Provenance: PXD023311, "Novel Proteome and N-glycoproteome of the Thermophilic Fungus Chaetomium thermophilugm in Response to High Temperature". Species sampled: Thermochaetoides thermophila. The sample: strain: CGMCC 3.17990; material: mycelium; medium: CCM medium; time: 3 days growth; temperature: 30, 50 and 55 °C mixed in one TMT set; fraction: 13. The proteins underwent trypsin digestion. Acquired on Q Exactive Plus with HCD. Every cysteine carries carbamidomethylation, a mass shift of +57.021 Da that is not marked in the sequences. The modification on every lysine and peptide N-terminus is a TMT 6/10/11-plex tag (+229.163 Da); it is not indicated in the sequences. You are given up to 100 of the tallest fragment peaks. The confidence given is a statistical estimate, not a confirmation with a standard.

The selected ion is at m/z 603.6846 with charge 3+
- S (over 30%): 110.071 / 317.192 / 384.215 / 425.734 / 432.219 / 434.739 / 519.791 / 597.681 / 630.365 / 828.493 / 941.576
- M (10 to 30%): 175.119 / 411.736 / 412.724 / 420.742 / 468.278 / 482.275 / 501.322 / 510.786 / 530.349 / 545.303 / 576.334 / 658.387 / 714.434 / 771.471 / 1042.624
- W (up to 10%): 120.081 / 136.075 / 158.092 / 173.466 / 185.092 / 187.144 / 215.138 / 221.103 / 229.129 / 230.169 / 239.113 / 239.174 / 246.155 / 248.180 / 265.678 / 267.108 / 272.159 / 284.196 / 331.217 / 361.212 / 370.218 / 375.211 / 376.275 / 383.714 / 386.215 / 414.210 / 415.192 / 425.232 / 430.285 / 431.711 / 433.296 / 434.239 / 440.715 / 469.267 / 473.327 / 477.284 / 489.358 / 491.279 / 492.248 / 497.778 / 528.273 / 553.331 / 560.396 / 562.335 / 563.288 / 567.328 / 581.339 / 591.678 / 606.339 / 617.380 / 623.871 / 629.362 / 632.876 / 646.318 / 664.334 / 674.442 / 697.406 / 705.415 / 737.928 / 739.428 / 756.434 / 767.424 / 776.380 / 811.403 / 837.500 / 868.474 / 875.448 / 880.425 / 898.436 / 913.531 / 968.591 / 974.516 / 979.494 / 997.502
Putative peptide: TVAEHTLGLLLN[Deamidated]AAR (very strong)
Modified residues: deamidation on N12
Theoretical neutral mass: 1808.0359 Da
Bonds covered: 14 of 14
Protein match: D-isomer specific 2-hydroxyacid dehydrogenase NAD-binding domain-containing protein (CTHT_0064520, G0SEP8)
Organism: Chaetomium thermophilum
Peak identities: immonium H at 110.071, y1-NH3 at 158.092, y1 at 175.119, int. TL-CO at 187.144, int. TL at 215.138, int. HT-H2O at 221.103, y2-NH3 at 229.129, whole tag at 230.169, int. HT at 239.113, y2 at 246.155, int. EH at 267.108, int. TLG at 272.159, int. LGL at 284.196, y3 at 317.192, b1 at 331.217, b5-H2O(2+) at 375.211, b5(2+) at 384.215, y4-H2O at 414.210, y4-NH3 at 415.192, b6-H2O(2+) at 425.734, b2 at 430.285, y4 at 432.219, b6(2+) at 434.739, a3 at 473.327, b7-H2O(2+) at 482.275, b7(2+) at 491.279, b3 at 501.322, b8-H2O(2+) at 510.786, b8(2+) at 519.791, y5-NH3 at 528.273, y5 at 545.303, b9-H2O(2+) at 567.328, b9(2+) at 576.334, y11-H2O(2+) at 581.339, precursor-H2O(3+) at 597.681, b10-H2O(2+) at 623.871, b4 at 630.365, b10(2+) at 632.876, y6 at 658.387, b12-H2O(2+) at 737.928, a5 at 739.428, b5 at 767.424, y7 at 771.471, y8 at 828.493, b6 at 868.474, y9 at 941.576, y10 at 1042.624